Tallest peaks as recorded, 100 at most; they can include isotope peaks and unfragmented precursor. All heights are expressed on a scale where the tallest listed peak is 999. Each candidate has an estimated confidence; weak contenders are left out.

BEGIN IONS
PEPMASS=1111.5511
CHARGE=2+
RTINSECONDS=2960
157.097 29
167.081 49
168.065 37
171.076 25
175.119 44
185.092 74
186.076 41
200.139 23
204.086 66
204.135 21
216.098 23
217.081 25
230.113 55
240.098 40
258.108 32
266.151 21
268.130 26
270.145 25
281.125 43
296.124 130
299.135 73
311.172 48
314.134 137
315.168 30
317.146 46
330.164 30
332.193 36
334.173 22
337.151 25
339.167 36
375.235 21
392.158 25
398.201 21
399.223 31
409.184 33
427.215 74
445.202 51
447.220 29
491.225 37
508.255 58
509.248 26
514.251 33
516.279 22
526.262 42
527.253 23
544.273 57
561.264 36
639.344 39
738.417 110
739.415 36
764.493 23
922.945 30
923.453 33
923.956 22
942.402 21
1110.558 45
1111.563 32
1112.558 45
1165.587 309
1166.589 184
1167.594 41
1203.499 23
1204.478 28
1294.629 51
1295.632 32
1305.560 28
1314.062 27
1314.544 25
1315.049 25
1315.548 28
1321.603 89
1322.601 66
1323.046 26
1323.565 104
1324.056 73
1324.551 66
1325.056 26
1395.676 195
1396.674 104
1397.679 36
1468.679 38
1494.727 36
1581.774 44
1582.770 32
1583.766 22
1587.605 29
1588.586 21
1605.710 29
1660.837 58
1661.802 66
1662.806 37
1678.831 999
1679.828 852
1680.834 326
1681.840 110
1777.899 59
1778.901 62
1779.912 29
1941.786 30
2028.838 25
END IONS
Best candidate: GASTQVPSVTEPSQDVTYLSR (very strong)
Modifications: none; Molecular formula: C94H152N26O36; Bonds covered: 12 of 20; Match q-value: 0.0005; Measured neutral mass: 2221.088 Da
Assignments: 157.097 int. PS-CO; 167.081 int. PS-H2O; 175.119 y1; 185.092 int. PS; 216.098 b3; 230.113 int. TQ; 296.124 int. EPS-H2O; 299.135 b4-H2O; 314.134 int. EPS; 317.146 b4; 330.164 int. VTE; 375.235 y3; 445.202 b5; 514.251 int. PSVTE; 516.279 a6; 526.262 b6-H2O; 544.273 b6; 639.344 y5; 738.417 y6; 739.415 y6 iso1; 1165.587 y10; 1166.589 y10 iso1; 1167.594 y10 iso2; 1294.629 y11; 1295.632 y11 iso1; 1395.676 y12; 1396.674 y12 iso1; 1397.679 y12 iso2; 1581.774 y14; 1582.770 y14 iso1; 1583.766 y14 iso2; 1661.802 y15-NH3; 1662.806 y15-NH3 iso1; 1678.831 y15; 1679.828 y15 iso1; 1680.834 y15 iso2; 1681.840 y15 iso3; 1777.899 y16; 1778.901 y16 iso1; 1779.912 y16 iso2

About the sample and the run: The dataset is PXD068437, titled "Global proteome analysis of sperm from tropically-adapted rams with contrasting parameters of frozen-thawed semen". In terms of species, the sample is from Ovis aries. Sample conditions: strain: hair sheep. Digestion of the proteins employed trypsin. Data acquired on Q Exactive Plus.